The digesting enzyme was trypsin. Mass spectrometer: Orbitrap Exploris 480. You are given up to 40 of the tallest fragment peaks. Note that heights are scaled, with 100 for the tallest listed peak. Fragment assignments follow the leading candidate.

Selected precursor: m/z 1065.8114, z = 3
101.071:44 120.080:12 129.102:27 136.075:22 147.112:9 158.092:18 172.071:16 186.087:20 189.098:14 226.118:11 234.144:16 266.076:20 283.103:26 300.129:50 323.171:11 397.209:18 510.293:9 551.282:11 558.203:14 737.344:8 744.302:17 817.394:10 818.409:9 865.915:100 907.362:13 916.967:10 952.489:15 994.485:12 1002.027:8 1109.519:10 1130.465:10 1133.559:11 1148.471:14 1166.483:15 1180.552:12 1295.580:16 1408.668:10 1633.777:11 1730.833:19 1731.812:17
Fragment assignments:
101.071  Q immonium
120.080  F immonium
129.102  y_1-H2O
136.075  Y immonium
147.112  y_1
158.092  int. GQ-CO
172.071  b_2
186.087  int. GQ
226.118  int. QP
234.144  y_2
283.103  b_3-NH3
300.129  b_3
323.171  int. PPQ
397.209  y_3
510.293  y_4
551.282  int. PPQLD
558.203  int. PESED
744.302  int. PESEDK[Carboxymethyl]
817.394  y_14(2+)
865.915  y_15(2+)
994.485  y_8
1109.519  y_9
1180.552  y_10
1295.580  y_11
1408.668  y_12
1633.777  y_14
1730.833  y_15
Leading candidate: NGQPESEDK[Carboxymethyl]YGTTPPQLDADSSYFLYSK
Estimated probability: 0.30
Could also be: other [0.70]